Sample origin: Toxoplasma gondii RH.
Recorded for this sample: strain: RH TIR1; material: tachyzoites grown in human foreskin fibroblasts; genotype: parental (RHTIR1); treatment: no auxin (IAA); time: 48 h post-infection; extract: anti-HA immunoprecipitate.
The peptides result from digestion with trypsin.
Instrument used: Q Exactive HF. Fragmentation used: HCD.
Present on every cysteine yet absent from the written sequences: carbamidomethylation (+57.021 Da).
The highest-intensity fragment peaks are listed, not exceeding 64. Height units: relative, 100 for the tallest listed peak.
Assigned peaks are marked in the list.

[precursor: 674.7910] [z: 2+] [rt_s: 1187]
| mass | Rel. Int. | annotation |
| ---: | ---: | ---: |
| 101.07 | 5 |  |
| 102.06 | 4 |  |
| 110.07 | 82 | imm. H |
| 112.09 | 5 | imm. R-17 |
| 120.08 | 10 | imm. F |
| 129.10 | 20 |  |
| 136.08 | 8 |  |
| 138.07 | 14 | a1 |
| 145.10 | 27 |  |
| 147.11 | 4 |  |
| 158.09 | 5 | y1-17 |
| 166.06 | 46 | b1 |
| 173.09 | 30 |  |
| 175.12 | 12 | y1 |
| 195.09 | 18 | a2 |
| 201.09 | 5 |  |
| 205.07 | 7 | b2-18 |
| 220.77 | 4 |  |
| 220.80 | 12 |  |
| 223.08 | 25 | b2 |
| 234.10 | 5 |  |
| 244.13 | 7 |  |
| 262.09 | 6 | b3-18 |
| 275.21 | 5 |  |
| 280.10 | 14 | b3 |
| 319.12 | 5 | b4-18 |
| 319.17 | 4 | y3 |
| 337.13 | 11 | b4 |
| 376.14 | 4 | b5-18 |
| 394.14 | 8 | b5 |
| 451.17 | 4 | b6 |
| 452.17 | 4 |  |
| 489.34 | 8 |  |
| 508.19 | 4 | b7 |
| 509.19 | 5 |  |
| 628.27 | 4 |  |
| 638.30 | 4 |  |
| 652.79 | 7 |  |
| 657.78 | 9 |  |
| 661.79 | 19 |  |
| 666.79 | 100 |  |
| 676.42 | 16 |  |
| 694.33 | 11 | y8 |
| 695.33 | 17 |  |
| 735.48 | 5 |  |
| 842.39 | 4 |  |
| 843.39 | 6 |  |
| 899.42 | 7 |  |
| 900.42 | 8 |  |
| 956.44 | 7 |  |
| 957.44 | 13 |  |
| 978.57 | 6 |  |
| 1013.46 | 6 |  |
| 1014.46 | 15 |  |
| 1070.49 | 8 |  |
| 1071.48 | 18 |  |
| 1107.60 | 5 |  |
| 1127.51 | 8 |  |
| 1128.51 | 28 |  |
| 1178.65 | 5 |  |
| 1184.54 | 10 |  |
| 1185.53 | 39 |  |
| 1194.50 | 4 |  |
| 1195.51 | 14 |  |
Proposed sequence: [Formyl]-HGGGGGGFGGGGFGSR [moderate, 75%]; alternatively something unlisted [very low, 25%]
Measured neutral mass: 1347.567 Da